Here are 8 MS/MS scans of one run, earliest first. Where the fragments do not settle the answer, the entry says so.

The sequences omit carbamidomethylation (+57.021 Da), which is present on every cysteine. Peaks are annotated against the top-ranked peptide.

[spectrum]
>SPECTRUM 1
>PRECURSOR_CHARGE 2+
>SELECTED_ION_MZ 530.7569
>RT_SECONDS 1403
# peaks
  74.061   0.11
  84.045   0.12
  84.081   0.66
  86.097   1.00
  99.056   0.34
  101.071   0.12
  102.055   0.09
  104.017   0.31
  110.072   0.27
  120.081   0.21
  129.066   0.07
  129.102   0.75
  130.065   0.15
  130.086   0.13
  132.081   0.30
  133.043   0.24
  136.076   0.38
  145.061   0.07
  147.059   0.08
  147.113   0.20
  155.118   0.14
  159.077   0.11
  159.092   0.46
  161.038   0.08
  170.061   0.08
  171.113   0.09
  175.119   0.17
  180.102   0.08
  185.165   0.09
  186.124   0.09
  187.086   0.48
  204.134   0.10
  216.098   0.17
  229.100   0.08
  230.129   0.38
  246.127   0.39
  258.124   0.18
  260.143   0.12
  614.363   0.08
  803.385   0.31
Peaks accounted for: immonium L/I at 86.097 | y1-H2O at 129.102 | immonium K-NH3 at 84.081 | immonium W at 159.092 | a2 at 230.129 | y8 at 803.385 | y1 at 147.113 | b2 at 258.124 | y1-NH3 at 130.086 | immonium E-H2O at 84.045 | immonium E at 102.055
Best match: AWGGEDANIK
Certainty: low

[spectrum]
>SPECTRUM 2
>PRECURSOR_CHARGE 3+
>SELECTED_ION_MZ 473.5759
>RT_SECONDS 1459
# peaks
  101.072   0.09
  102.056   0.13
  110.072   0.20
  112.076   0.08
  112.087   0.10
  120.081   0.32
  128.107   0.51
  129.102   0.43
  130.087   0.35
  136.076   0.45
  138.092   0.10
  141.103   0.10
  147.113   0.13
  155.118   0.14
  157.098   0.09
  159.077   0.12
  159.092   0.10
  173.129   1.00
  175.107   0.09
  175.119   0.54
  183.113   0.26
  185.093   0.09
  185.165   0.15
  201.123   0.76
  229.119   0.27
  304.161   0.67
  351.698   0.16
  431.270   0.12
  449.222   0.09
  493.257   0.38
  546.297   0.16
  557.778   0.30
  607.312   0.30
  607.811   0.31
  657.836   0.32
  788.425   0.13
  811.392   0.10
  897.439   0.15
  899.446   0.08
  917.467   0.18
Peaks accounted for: y1 at 175.119 | y7 at 917.467 | y4 at 546.297 | immonium E at 102.056 | y6 at 788.425 | y3 at 431.270 | immonium R-NH3 at 112.087 | immonium Q at 101.072 | a2 at 175.107 | b2-H2O at 185.093
Best match: TTADLEELDKQR
Certainty: high

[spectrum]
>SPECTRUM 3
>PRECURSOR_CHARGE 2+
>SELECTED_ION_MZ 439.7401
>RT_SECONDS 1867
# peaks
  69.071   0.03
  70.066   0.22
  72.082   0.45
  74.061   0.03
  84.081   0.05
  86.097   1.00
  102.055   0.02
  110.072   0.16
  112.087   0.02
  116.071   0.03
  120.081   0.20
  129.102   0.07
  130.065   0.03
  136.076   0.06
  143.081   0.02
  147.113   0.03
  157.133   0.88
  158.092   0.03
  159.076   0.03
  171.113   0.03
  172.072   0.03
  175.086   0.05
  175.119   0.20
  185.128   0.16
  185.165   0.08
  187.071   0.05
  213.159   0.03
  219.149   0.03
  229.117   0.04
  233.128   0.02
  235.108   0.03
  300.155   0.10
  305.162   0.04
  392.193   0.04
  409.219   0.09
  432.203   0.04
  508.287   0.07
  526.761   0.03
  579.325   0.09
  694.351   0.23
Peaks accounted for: immonium L/I at 86.097 | a2 at 157.133 | immonium V at 72.082 | y6 at 694.351 | immonium F at 120.081 | y1 at 175.119 | b2 at 185.128 | b3 at 300.155 | y3 at 409.219 | y5 at 579.325 | y4 at 508.287 | internal-DA at 187.071 | y3-NH3 at 392.193 | y2-NH3 at 305.162 | internal-ID at 229.117 | y1-NH3 at 158.092 | internal-DA-CO at 159.076 | internal-SF at 235.108 | internal-AV at 171.113 | immonium R-NH3 at 112.087
Best match: AIDAVSFR
Certainty: very high

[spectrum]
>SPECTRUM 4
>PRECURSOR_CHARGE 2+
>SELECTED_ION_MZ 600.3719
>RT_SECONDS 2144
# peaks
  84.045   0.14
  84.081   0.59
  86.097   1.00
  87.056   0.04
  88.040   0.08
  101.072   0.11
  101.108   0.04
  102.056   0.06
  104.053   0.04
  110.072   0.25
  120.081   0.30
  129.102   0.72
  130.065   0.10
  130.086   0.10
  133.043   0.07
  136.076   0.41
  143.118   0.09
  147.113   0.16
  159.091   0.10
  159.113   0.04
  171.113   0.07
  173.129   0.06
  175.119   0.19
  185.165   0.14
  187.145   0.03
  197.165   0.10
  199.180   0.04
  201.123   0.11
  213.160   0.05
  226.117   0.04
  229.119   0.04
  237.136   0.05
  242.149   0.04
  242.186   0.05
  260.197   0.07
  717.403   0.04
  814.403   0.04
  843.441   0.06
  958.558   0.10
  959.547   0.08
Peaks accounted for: immonium L/I at 86.097 | y1-H2O at 129.102 | immonium K-NH3 at 84.081 | y1 at 147.113 | immonium E-H2O at 84.045 | immonium Q at 101.072 | y8 at 958.558 | y1-NH3 at 130.086 | y2 at 260.197 | immonium E at 102.056 | b2 at 242.186 | a1 at 101.108
Best match: KILQSLEQLK
Certainty: high

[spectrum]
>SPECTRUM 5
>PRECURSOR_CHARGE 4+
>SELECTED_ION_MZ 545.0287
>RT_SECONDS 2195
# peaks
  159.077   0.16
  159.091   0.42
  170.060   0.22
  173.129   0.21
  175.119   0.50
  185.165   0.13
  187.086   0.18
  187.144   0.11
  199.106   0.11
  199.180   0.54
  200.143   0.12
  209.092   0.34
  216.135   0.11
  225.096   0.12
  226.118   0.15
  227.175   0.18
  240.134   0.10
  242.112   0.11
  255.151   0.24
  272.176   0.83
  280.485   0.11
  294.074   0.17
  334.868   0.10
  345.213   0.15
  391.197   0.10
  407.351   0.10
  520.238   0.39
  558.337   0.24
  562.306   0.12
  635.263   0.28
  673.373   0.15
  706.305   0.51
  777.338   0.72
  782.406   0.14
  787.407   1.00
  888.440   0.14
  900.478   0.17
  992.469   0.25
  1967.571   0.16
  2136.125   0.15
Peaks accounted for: y7 at 777.338 | a2 at 199.180 | y6 at 706.305 | y1 at 175.119 | y4 at 520.238 | y5 at 635.263 | y9 at 992.469 | b2 at 227.175 | y3 at 391.197
Best match: LLSATEKLEEASKAADESER
Certainty: high

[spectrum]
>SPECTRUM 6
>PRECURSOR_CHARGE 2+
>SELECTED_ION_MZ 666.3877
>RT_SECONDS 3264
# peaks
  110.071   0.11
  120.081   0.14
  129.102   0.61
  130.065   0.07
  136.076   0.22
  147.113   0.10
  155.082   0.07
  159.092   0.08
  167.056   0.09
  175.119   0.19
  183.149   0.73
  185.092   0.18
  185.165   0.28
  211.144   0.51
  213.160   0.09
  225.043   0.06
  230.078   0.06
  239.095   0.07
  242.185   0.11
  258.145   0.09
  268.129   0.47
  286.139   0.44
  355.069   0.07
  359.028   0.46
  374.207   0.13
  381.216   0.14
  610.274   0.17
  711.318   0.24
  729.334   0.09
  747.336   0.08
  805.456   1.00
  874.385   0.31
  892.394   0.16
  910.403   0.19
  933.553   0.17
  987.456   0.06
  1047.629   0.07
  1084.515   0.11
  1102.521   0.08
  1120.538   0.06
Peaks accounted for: y7 at 805.456 | b3-H2O at 268.129 | b3 at 286.139 | immonium Y at 136.076 | y1 at 175.119 | b2 at 185.092 | y8 at 933.553 | b4-H2O at 381.216 | internal-PYL at 374.207 | a3 at 258.145
Best match: (ac)-AATLKPYLSAVR
Certainty: high

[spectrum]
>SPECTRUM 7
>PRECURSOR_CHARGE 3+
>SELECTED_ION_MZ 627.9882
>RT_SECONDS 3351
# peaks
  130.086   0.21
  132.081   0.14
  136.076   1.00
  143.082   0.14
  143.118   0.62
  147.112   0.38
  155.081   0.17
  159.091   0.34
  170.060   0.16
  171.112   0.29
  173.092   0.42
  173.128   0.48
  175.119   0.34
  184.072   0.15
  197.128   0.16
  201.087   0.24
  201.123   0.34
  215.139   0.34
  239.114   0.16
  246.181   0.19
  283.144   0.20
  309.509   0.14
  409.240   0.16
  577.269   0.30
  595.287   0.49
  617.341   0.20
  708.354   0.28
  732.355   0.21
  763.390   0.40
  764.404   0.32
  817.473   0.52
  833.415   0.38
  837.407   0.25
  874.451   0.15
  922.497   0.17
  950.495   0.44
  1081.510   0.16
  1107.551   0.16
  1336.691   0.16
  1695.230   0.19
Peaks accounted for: immonium Y at 136.076 | b7 at 950.495 | y7 at 833.415 | immonium W at 159.091 | y1 at 175.119 | b6 at 837.407 | y6 at 732.355 | y5 at 617.341 | a7 at 922.497
Best match: WYRPYALVTDNTINR
Certainty: high

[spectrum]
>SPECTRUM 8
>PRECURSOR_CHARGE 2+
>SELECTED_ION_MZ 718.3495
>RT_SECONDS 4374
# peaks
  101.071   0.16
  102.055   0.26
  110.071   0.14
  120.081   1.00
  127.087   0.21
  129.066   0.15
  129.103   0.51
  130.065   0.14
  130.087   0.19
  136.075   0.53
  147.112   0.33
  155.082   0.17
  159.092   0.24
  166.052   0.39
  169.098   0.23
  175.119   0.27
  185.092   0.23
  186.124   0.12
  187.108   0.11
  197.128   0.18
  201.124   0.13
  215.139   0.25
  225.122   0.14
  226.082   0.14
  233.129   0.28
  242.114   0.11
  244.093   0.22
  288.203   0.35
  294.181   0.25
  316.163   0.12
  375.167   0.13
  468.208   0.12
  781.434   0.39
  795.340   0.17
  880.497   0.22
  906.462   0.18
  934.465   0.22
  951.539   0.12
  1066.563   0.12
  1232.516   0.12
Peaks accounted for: immonium F at 120.081 | immonium Y at 136.075 | y1-H2O at 129.103 | y1 at 147.112 | y2 at 294.181 | b2 at 185.092 | y7 at 934.465 | y1-NH3 at 130.087 | internal-PYN at 375.167 | b3 at 242.114
Best match: (ac)-AAGPYNYSYIFK
Certainty: high
Another precursor seems to contribute: ELGADAVFAFQLR (2+, m/z 718.88): y1 at 175.119 | y2 at 288.203 | y6 at 781.434 | y7 at 880.497 | y8 at 951.539 | y9 at 1066.563

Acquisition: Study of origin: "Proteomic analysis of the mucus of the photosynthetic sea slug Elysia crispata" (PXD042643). The sample derives from Elysia crispata. Sample conditions: material: mucus; time: adult. Cleavage enzyme: trypsin. Acquired on Q Exactive with HCD.